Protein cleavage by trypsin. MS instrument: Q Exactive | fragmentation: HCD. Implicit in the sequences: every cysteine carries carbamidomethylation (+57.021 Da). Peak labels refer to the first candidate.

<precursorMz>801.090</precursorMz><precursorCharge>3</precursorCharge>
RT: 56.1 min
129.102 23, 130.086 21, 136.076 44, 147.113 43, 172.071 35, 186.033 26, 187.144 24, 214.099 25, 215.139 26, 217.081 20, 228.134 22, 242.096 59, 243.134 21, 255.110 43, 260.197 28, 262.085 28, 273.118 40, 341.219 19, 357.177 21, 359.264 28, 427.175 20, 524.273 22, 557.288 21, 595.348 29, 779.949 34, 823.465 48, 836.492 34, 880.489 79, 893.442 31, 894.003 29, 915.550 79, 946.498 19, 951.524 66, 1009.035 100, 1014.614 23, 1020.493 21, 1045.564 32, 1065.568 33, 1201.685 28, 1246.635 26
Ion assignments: 147.11 is y1 +K, 1020.49 is y10, 595.35 is b5, 823.47 is b7 +ID, 880.49 is b8 +G, 129.10 is y1-H2O, 130.09 is y1-NH3, 357.18 is internal ADVA, 136.08 is imm. Y
Best match: RPDLIIDGPLQYDAAIM(ox)ADVAK
Assignment confidence: uncertain